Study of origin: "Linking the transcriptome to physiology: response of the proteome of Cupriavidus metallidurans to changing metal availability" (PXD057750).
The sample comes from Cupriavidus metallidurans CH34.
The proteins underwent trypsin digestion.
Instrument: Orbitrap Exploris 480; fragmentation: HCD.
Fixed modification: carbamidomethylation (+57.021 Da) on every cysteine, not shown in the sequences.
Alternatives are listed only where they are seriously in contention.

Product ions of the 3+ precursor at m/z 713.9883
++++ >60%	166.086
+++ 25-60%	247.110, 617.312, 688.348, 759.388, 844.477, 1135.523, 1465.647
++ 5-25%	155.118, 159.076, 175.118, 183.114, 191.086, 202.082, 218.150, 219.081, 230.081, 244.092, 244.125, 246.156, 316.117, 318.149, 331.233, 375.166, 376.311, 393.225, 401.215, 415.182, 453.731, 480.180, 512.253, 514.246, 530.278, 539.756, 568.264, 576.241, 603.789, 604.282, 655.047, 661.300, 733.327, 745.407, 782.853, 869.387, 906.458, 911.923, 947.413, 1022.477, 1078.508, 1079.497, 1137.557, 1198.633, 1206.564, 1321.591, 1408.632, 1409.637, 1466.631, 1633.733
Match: VM(+15.99)AGGSGVGSN(+0.98)AGGDFAASHFAR
Estimated probability: 0.99
Precursor mass error: -0.4 ppm; Intensity explained: 61%; Bond coverage: 18 of 22; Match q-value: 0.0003; From protein: Metallo-beta-lactamase superfamily protein (Rmet_0101, Q1LS89); Neutral mass: 2138.943 Da; Residues whose order the peaks leave open: V1-M2, G5-G7, G14-D15
Peaks accounted for: 175.12 is y1 | 246.16 is y2 | 393.23 is y3 | 530.28 is y4 | 617.31 is y5 | 688.35 is y6 | 759.39 is y7 | 906.46 is y8 | 453.73 is y8 2+ | 1078.51 is y10 | 539.76 is y10 2+ | 1135.52 is y11 | 568.26 is y11 2+ | 1206.56 is y12 | 603.79 is y12 2+ | 1321.59 is y13 | 661.30 is y13 2+ | 1408.63 is y14 | 1465.65 is y15 | 733.33 is y15 2+ | 782.85 is y16 2+ | 911.92 is y20 2+ | 947.41 is y21 2+ | 247.11 is b2 | 318.15 is b3 | 375.17 is b4 | 576.24 is b7 | 183.11 is b2-CH4SO | 159.08 is int(AS) | 191.09 is int(M(+15.99)A-CO) | 202.08 is int(GGS) | 219.08 is int(M(+15.99)A) | 244.09 is int(N(+0.98)AG) | 1409.64 is y14 iso1